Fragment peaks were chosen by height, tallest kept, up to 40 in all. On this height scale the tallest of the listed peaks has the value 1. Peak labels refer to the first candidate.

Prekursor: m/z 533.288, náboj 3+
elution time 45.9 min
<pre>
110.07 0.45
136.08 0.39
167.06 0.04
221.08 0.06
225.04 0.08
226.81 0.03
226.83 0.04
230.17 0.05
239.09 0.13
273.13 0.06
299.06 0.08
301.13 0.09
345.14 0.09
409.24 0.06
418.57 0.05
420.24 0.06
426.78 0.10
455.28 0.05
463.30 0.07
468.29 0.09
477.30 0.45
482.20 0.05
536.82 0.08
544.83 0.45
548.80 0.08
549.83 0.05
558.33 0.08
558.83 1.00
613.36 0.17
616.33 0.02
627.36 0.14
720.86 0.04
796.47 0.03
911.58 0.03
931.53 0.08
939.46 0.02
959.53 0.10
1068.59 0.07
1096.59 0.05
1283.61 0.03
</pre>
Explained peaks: {"y2+ +YY": 345.14, "y3+ +H": 482.20, "b1+ +[+304.2071]-D": 420.24, "b2++ +K[+304.2071]": 426.78, "b3++ +T": 477.30, "b4++ +Y": 558.83, "b5++ +H": 627.36, "b3-H2O++": 468.29, "b4-H2O++": 549.83, "int(YH-CO)": 273.13, "int(YH)": 301.13, "immonium H": 110.07, "immonium Y": 136.08}
ID: [+304.2071]-DK[+304.2071]TYHYY (0.90)
Mods: a TMTpro tag on the N-terminus and a TMTpro tag on K2; Molecular formula: C63[13C]14H110N12[15N]4O20; Monoisotopic mass: 1596.8433 Da; Backbone bonds with an ion: 5 of 6; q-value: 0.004; Order not shown by the fragments: none

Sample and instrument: The digesting enzyme was trypsin. What were the spectra measured on? Orbitrap Fusion Lumos.